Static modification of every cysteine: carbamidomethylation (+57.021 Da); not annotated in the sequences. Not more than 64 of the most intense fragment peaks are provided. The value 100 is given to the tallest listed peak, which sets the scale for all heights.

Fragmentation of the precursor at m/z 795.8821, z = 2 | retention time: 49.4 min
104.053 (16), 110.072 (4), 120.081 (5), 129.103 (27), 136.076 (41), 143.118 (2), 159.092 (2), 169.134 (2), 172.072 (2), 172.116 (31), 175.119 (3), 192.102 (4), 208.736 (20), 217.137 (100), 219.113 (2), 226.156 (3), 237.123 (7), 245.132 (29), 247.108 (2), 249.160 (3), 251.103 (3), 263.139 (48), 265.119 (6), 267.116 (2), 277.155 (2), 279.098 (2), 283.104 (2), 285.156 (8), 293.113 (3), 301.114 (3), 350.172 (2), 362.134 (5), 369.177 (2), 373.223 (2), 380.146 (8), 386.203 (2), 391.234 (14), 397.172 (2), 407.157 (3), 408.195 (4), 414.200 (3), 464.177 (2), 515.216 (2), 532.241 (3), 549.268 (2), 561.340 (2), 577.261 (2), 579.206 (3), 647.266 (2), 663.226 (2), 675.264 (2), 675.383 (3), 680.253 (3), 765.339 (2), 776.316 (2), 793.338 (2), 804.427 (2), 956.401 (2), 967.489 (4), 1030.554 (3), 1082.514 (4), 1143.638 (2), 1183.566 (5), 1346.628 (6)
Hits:
1) MIYTDYENGLKPF, probability 0.99
Calculated monoisotopic mass: 1589.7436 Da
Intensity explained: 71%
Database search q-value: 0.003
Precursor neutral mass: 1589.750 Da
Annotated peaks: 104.053: immonium M; 120.081: immonium F; 136.076: immonium Y; 172.072: int. NG; 217.137: a2; 226.156: int. KP; 237.123: int. YT-CO; 245.132: b2; 247.108: int. YT-H2O; 249.160: int. IY-CO; 251.103: int. DY-CO; 263.139: y2; 265.119: int. YT; 277.155: int. IY; 279.098: int. DY; 283.104: int. ENG-H2O; 285.156: int. NGL; 293.113: int. YE; 301.114: int. ENG; 362.134: int. YTD-H2O; 373.223: y3-H2O; 380.146: int. YTD; 391.234: y3; 407.157: int. YEN; 408.195: b3; 414.200: int. ENGL; 464.177: int. YENG; 561.340: y5; 675.383: y6; 804.427: y7; 967.489: y8; 1082.514: y9; 1183.566: y10; 1346.628: y11

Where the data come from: The sample material stems from Macrostomum lignano. Protein cleavage by trypsin. The mass spectrometer used was Q Exactive, with HCD as the fragmentation method.